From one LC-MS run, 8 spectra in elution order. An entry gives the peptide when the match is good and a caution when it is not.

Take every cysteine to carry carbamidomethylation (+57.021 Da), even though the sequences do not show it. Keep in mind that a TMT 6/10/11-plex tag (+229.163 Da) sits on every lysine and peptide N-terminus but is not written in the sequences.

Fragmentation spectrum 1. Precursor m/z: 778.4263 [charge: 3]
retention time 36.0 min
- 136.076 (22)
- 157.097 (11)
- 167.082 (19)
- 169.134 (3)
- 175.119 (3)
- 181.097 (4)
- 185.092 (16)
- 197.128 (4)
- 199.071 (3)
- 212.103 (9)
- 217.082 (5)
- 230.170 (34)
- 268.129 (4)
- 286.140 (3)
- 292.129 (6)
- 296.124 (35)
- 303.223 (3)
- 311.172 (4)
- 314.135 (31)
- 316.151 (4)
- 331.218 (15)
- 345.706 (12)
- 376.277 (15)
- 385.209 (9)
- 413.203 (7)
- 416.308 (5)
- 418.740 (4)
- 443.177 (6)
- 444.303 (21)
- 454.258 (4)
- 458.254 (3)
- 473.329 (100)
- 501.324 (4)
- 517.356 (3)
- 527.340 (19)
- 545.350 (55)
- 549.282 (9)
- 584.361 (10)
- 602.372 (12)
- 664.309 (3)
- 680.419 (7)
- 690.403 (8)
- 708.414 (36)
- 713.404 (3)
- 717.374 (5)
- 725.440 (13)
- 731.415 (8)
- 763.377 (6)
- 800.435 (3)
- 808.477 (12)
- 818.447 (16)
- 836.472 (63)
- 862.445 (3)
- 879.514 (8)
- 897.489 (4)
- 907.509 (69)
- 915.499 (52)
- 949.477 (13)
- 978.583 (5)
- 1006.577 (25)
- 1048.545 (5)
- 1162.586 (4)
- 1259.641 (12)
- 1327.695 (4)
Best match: TITYQAVPSEVPSEEPK
Estimated confidence: confident, 99%
Modified residues: only the fixed ones | Calculated mass: 2332.2568 Da | Observed mass: 2332.257 Da | Residues the ladder does not order: P8-V11
Ions assigned:
y1	376.277
y2	473.329
y3	602.372
y4	731.415
y5	818.447
y6	915.499
y6^2+	458.254
y10	1327.695
b1	331.218
b2	444.303
b3	545.350
b4	708.414
b5	836.472
b6	907.509
b7	1006.577
y3-H2O	584.361
y4-H2O	713.404
y5-H2O	800.435
y6-H2O	897.489
b3-H2O	527.340
b4-H2O	690.403
a1	303.223
a2	416.308
a3	517.356
a4	680.419
a5	808.477
a6	879.514
a7	978.583
int. PS-CO	157.097
int. PS-H2O	167.082
int. VP-CO	169.134
int. PS	185.092
int. VP	197.128
int. SE-H2O	199.071
int. SE	217.082
int. YQ	292.129
int. PSE-H2O	296.124
int. PSE	314.135
int. SEV	316.151
int. VPSE	413.203
int. PSEE	443.177
immonium Y	136.076
cleaved tag	230.170

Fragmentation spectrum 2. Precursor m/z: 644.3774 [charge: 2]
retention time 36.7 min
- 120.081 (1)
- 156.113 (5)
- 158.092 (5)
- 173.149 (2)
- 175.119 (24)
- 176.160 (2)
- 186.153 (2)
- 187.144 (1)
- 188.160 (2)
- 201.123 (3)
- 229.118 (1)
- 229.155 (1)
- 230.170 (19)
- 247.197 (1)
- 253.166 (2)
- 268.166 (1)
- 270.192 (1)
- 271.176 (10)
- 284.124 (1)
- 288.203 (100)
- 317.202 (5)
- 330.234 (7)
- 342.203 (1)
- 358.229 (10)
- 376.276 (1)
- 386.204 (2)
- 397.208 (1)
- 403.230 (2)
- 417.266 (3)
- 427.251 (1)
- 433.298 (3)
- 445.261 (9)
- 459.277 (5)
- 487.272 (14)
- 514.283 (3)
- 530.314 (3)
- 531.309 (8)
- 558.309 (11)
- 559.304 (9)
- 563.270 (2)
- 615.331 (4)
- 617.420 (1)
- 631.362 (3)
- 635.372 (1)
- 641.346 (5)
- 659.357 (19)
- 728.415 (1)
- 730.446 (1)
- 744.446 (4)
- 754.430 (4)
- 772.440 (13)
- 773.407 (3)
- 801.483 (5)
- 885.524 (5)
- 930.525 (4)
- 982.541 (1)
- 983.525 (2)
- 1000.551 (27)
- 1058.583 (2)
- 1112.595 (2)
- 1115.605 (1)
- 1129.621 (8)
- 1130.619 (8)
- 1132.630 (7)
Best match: QEATLLDLR
Estimated confidence: confident, 99%
Modified residues: only the fixed ones | Calculated mass: 1286.7397 Da | Observed mass: 1286.740 Da | Residues the ladder does not order: none
Ions assigned:
y1	175.119
y2	288.203
y3	403.230
y6	730.446
y7	801.483
y8	930.525
b1	358.229
b2	487.272
b3	558.309
b4	659.357
b5	772.440
b6	885.524
b7	1000.551
y1-NH3	158.092
y2-H2O	270.192
y2-NH3	271.176
y3-NH3	386.204
b4-H2O	641.346
b5-H2O	754.430
b7-H2O	982.541
b7-NH3	983.525
a1	330.234
a2	459.277
a3	530.314
a4	631.362
a5	744.446
prec-H2O^2+	635.372
int. LD-CO	201.123
int. LD	229.118
int. LLD	342.203
cleaved tag	230.170

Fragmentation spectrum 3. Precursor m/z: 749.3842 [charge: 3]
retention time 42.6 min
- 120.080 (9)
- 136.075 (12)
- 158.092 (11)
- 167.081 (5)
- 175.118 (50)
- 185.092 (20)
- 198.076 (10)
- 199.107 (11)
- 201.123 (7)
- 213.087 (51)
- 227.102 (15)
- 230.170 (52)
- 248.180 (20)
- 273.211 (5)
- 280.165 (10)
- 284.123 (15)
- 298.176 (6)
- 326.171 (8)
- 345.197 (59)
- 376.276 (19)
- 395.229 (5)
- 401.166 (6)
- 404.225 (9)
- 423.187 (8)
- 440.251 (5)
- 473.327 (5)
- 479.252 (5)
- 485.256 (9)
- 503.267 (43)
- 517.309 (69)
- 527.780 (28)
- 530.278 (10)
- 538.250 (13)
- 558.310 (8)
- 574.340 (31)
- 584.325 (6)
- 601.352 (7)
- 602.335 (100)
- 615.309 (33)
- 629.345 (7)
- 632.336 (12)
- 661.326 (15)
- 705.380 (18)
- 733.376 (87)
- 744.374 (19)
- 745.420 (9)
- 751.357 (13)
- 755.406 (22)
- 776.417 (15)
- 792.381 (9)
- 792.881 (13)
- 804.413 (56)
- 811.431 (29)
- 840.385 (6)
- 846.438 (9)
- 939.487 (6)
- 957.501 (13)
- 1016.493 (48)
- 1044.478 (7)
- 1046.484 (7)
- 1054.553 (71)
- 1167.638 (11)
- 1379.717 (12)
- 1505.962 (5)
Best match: NGTVM[Oxidation]APDLPEMLDLAGTR
Estimated confidence: tentative, 50%
Close rivals: NGTVMAPDLPEM[Oxidation]LDLAGTR [tentative, 40%]
Observed mass: 2245.131 Da
Ions assigned (best match):
y1	175.118
y4	404.225
y5	517.309
y6	632.336
y7	745.420
b4	601.352
y1-NH3	158.092
y6-NH3	615.309
b3-NH3	485.256
b4-NH3	584.325
cleaved tag	230.170

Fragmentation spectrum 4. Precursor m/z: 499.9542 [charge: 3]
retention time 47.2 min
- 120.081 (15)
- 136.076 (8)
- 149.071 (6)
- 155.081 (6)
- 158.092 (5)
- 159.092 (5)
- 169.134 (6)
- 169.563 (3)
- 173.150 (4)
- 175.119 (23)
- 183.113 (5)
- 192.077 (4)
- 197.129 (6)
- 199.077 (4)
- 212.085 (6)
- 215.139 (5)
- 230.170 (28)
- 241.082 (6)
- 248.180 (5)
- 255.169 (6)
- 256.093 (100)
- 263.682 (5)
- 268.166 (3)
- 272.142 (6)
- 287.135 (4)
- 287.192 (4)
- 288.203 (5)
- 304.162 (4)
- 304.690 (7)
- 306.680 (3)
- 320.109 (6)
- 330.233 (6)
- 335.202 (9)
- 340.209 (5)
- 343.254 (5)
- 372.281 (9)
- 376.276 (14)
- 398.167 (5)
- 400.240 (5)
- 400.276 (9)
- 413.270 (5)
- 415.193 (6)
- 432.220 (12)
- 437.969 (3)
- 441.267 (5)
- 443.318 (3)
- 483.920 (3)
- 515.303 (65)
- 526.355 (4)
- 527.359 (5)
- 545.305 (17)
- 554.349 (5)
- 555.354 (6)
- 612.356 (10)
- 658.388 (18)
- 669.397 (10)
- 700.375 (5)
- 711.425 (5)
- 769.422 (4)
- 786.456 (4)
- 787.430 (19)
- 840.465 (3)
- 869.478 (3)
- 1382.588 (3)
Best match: GLDPVEILQER
Estimated confidence: confident, 99%
Modified residues: only the fixed ones | Calculated mass: 1496.8401 Da | Observed mass: 1496.841 Da | Residues the ladder does not order: none
Ions assigned:
y1	175.119
y2	304.162
y3	432.220
y4	545.305
y5	658.388
y6	787.430
b1	287.192
b2	400.276
b3	515.303
b4	612.356
b5	711.425
b6	840.465
y1-NH3	158.092
y2-NH3	287.135
y3-NH3	415.193
y6-H2O	769.422
y7-NH3	869.478
a2	372.281
cleaved tag	230.170

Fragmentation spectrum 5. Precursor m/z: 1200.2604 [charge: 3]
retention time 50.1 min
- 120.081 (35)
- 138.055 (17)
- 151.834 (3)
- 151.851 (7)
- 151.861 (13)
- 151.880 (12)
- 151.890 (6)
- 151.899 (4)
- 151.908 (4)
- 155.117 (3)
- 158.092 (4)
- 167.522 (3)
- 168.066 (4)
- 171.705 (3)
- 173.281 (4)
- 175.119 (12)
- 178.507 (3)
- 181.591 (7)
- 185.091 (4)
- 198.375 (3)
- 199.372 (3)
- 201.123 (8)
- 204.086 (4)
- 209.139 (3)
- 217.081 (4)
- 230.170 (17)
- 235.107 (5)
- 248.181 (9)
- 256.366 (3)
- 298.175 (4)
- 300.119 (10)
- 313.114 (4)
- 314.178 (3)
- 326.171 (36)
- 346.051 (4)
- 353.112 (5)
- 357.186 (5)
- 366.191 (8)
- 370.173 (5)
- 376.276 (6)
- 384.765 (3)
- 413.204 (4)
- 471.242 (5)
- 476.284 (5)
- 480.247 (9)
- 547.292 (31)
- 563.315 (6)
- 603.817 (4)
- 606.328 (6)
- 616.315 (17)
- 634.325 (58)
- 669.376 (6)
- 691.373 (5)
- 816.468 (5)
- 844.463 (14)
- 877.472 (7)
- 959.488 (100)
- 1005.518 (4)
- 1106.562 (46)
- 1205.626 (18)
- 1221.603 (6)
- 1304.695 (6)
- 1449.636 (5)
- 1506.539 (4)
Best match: STESPIDFVVTDTVPGSQSNSDTQSVQSTISR
Estimated confidence: fairly confident, 90%
Modified residues: only the fixed ones | Calculated mass: 3597.7485 Da | Observed mass: 3597.759 Da | Residues the ladder does not order: S1-E3, P5-I6, T11-S21, D22-Q24, S25-V26, T29-S31
Ions assigned:
y1	175.119
y4	476.284
y5	563.315
y6	691.373
y8	877.472
y11	1221.603
b3	547.292
b4	634.325
b6	844.463
b7	959.488
b8	1106.562
b9	1205.626
b10	1304.695
y1-NH3	158.092
b4-H2O	616.315
a4	606.328
a6	816.468
int. SP	185.091
int. VT	201.123
int. ES	217.081
int. SPI	298.175
int. PID	326.171
int. PGSQ	370.173
int. SPID	413.204
immonium F	120.081
cleaved tag	230.170

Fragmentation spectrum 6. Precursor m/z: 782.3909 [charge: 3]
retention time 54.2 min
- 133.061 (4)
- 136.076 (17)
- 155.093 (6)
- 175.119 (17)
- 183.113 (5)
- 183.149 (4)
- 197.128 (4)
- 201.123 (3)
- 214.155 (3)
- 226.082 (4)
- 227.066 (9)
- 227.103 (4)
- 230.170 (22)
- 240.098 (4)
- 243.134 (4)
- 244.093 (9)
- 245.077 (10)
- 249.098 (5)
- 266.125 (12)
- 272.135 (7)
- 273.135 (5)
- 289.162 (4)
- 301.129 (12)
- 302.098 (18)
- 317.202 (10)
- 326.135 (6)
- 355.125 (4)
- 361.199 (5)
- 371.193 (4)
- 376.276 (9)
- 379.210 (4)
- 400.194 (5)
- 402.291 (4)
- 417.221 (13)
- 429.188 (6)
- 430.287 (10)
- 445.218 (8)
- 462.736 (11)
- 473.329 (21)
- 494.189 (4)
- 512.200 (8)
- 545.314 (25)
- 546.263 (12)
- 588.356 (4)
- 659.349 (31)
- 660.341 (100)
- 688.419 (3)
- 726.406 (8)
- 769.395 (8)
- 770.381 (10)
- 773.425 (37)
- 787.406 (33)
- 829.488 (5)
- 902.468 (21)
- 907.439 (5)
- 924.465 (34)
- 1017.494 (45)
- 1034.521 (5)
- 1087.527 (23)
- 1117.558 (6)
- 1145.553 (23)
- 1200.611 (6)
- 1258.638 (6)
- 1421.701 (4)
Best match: SIDDLEDQLYHQLEQNR
Estimated confidence: confident, 99%
Modified residues: only the fixed ones | Calculated mass: 2344.1498 Da | Observed mass: 2344.151 Da | Residues the ladder does not order: none
Ions assigned:
y1	175.119
y2	289.162
y3	417.221
y4	546.263
y5	659.349
y6	787.406
y7	924.465
y7^2+	462.736
y8	1087.527
y9	1200.611
b1	317.202
b2	430.287
b3	545.314
b4	660.341
b5	773.425
b6	902.468
b7	1017.494
b8	1145.553
b9	1258.638
b10	1421.701
y2-NH3	272.135
y3-NH3	400.194
y6-H2O	769.395
y6-NH3	770.381
y7-NH3	907.439
a2	402.291
a8	1117.558
int. ED-H2O	227.066
int. LE	243.134
int. DQ	244.093
int. ED	245.077
int. HQ	266.125
int. YH-CO	273.135
int. YH	301.129
int. QLE	371.193
int. HQL	379.210
int. YHQ	429.188
immonium Y	136.076
cleaved tag	230.170

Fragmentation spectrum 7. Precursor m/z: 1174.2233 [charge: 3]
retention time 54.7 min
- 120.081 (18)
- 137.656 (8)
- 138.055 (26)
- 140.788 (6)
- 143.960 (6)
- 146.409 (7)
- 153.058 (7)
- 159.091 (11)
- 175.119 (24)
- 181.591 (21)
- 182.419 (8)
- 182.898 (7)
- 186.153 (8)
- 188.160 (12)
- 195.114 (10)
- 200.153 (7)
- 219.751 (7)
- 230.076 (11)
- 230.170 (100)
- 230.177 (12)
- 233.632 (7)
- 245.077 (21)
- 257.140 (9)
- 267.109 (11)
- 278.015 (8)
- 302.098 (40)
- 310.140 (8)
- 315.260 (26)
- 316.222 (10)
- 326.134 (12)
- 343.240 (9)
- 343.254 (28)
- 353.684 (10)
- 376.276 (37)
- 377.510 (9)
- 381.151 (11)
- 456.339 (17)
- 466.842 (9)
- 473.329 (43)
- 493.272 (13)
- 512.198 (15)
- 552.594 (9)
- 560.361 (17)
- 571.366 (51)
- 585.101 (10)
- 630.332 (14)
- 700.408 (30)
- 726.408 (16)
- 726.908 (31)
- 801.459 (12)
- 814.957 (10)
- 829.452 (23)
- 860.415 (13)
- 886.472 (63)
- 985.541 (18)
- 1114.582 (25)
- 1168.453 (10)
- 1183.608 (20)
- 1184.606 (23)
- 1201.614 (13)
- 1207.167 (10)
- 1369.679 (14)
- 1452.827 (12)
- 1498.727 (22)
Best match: IIDEEGVESINDMFHENAM[Oxidation]LQTENNNLR
Estimated confidence: tentative, 60%
Close rivals: IIDEEGVESINDM[Oxidation]FHENAMLQTENNNLR [doubtful, 30%]
Observed mass: 3519.648 Da
Ions assigned (best match):
y1	175.119
y5	630.332
y7	860.415
b1	343.254
b2	456.339
b3	571.366
b4	700.408
b5	829.452
b6	886.472
b7	985.541
b8	1114.582
b9	1201.614
y10-CH4SO	1184.606
y12-CH4SO	1369.679
y13-CH4SO	1498.727
b9-H2O	1183.608
a1	315.260
a5	801.459
int. HEN	381.151
immonium F	120.081
cleaved tag	230.170

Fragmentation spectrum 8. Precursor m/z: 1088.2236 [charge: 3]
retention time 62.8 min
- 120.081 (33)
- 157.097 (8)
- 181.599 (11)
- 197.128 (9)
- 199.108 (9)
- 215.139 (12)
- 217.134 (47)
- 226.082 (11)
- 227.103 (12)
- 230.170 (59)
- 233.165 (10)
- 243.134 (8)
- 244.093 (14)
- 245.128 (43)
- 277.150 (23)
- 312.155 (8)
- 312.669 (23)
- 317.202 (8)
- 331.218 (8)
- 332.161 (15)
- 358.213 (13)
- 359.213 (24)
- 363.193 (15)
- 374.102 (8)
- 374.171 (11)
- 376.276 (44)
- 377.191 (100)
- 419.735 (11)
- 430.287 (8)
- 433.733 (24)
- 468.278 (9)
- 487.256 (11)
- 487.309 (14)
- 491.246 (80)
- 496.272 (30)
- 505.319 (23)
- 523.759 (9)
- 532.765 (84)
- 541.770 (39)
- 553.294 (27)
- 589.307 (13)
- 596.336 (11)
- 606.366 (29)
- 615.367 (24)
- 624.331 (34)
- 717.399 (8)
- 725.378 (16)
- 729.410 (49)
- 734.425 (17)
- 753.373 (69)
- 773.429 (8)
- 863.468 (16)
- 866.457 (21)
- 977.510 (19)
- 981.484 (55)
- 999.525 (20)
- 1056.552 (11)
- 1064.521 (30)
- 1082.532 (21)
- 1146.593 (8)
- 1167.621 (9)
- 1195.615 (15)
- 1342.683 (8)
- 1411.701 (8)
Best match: EHGAEIDTLFSPFIEELQNEQTEK
Estimated confidence: confident, 99%
Modified residues: only the fixed ones | Calculated mass: 3261.6447 Da | Observed mass: 3261.649 Da | Residues the ladder does not order: S11-Q18
Ions assigned:
y1	376.276
y2	505.319
y3	606.366
y4	734.425
y5	863.468
y6	977.510
b1	359.213
b2	496.272
b3	553.294
b3^2+	277.150
b4	624.331
b4^2+	312.669
b5	753.373
b5^2+	377.191
b6	866.457
b6^2+	433.733
b7	981.484
b7^2+	491.246
b8	1082.532
b8^2+	541.770
b9	1195.615
b10	1342.683
y2-H2O	487.309
y4-NH3	717.399
b8-H2O	1064.521
b8-H2O^2+	532.765
b9-H2O^2+	589.307
b11-H2O	1411.701
a1	331.218
a2	468.278
a4	596.336
a5	725.378
a9	1167.621
int. TL-H2O	197.128
int. TL	215.139
int. PF-CO	217.134
int. NE-H2O	226.082
int. EI	243.134
int. NE	244.093
int. PF	245.128
int. FSP	332.161
int. PFI	358.213
int. PFIE	487.256
immonium F	120.081
cleaved tag	230.170

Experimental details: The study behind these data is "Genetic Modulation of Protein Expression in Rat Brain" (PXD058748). Origin (species): Rattus norvegicus. Sample conditions: material: whole brain. For digestion, trypsin was used. Run on Orbitrap Fusion, fragmented with HCD.